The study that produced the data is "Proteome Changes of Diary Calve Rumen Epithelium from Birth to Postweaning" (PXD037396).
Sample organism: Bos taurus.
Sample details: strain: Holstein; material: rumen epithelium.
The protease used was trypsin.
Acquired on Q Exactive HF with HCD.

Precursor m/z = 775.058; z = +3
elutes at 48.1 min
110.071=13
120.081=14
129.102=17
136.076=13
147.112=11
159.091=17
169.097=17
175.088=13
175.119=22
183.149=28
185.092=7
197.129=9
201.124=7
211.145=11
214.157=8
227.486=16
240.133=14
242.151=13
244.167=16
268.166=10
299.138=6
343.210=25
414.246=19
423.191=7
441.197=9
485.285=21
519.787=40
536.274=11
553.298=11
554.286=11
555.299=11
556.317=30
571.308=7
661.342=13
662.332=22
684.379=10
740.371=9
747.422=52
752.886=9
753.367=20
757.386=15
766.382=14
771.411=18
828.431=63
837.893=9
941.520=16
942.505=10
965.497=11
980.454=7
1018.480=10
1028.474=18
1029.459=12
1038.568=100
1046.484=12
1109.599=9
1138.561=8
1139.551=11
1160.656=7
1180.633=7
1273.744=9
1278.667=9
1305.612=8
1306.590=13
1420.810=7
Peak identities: 159.091 = imm. W; 169.097 = int. PA; 175.119 = y1; 183.149 = int. PL-CO; 185.092 = int. SP; 201.124 = int. SL; 211.145 = int. PL; 214.157 = a2; 240.133 = int. PAA; 242.151 = b2; 268.166 = int. PLG; 343.210 = y3; 414.246 = y4; 441.197 = b4-NH3; 485.285 = y5; 519.787 = y11++; 553.298 = b5-H2O; 554.286 = b5-NH3; 555.299 = y12++; 556.317 = y6; 571.308 = b5; 684.379 = y7; 740.371 = y16++; 757.386 = b6; 771.411 = y8; 828.431 = y9; 941.520 = y10; 1018.480 = a9; 1028.474 = b9-H2O; 1029.459 = b9-NH3; 1038.568 = y11; 1046.484 = b9; 1109.599 = y12; 1180.633 = y13
Interpretation: QLESLWSDSPAAPLGSQAAAPAR, 0.99
Modifications: none | Source protein: Protein phosphatase 1 regulatory subunit 13 like (PPP1R13L, F6RNH4) | Residues: 134-156 | Organism: Bos taurus